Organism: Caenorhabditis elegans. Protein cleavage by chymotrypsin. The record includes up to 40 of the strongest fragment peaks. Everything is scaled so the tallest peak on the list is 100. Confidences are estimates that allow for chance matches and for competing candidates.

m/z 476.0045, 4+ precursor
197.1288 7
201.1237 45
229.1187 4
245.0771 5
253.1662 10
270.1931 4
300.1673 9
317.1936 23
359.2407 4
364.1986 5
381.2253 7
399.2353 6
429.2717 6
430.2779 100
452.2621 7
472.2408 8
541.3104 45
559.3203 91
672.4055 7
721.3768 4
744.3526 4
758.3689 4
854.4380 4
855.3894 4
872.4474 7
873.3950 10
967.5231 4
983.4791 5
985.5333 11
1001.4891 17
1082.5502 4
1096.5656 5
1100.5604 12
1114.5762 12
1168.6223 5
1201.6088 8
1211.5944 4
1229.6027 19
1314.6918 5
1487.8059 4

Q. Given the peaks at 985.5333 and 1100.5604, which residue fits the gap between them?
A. Taking the difference yields 115.0271, in agreement with aspartate (D), residue mass 115.0269.

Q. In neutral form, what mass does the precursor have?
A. Subtract 1.00728 from the m/z and multiply the result by 4: 1899.989 Da.

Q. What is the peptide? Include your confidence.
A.
* DLKDKKQEDELEIRAA, probability 0.99

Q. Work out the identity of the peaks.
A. 201.1237 (a2), 229.1187 (b2), 245.0771 (ED internal), 270.1931 (IR internal), 300.1673 (y3-NH3), 317.1936 (y3), 381.2253 (EIR-H2O internal), 399.2353 (EIR internal), 430.2779 (y4), 472.2408 (b4), 541.3104 (y5-H2O), 559.3203 (y5), 672.4055 (y6), 967.5231 (b8-H2O), 985.5333 (b8), 1082.5502 (b9-H2O), 1100.5604 (b9), 1201.6088 (a10), 1211.5944 (b10-H2O), 1229.6027 (b10)

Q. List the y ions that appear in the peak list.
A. y3, y4, y5 and y6.

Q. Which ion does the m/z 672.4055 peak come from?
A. The peak at m/z 672.4055 is the ion y6, which here means the last 6 residues (LEIRAA), charge 1+.

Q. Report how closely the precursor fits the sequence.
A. From the calculated m/z, 476.0048, an error of -0.7 ppm follows.